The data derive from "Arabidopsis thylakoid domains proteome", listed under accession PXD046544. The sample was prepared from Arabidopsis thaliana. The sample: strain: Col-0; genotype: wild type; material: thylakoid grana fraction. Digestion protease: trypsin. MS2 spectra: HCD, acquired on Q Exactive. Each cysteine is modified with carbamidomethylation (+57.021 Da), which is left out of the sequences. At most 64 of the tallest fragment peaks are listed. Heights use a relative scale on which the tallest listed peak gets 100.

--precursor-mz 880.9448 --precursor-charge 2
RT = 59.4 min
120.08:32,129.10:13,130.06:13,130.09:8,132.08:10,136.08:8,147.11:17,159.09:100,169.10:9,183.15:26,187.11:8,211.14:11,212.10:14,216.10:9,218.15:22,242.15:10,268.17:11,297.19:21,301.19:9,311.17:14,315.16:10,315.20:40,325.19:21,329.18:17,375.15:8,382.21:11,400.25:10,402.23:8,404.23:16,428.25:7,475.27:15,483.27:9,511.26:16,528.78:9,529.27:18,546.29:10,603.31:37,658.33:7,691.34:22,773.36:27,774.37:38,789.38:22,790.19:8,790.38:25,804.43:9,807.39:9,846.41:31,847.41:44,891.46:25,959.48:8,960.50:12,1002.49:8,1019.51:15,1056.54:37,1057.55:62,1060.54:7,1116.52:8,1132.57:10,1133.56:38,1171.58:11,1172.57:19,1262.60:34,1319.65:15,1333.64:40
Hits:
* VSAGLAENQSLSEAWAK (99%)
Molecular formula: C76H121N21O27 | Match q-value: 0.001 | From protein: Photosystem II CP47 reaction center protein (psbB, P56777) | Residues: 288-304 | Taxon: Arabidopsis thaliana | Neutral mass: 1759.875 Da
Marked peaks: 129.10 y1-H2O, 130.09 y1-NH3, 147.11 y1, 159.09 imm(W), 169.10 b2-H2O, 187.11 b2, 216.10 internal SAG, 218.15 y2, 242.15 internal AGL, 311.17 internal QSL-H2O, 315.16 b4, 329.18 internal QSL, 400.25 a5, 404.23 y3, 428.25 b5, 475.27 y4, 658.33 y12-H2O^2, 691.34 y6, 804.43 y7, 891.46 y8, 1002.49 y9-NH3, 1019.51 y9, 1116.52 y10-NH3, 1133.56 y10, 1262.60 y11, 1333.64 y12